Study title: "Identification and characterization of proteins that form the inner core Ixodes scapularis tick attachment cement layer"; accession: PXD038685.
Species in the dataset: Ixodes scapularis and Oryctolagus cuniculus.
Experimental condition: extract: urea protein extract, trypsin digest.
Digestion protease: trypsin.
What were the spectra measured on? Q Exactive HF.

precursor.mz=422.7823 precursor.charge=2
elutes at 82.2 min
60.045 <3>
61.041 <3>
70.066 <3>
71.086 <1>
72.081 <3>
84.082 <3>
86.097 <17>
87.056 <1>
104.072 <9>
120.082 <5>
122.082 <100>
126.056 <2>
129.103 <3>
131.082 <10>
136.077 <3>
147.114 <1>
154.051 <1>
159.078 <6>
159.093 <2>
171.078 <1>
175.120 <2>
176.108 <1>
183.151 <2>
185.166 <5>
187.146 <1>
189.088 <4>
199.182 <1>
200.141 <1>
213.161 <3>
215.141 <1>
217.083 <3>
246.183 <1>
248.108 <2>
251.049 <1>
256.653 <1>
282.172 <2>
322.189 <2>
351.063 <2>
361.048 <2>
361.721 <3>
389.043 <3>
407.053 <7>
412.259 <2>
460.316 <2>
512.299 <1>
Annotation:
a1 60.05
immonium V 72.08
immonium K-NH3 84.08
immonium L/I 86.10
y1-H2O 129.10
a2 131.08
y1 147.11
b2 159.08
y2 246.18
y4 460.32
Likeliest peptide: SALLTIVK (very strong)
PTMs: none
Molecular formula: C39H73N9O11
Error: +8.4 ppm
Bond coverage: 4 of 7
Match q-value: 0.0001
Source protein: Annexin (A0A4D5S1V7)
Neutral mass: 843.550 Da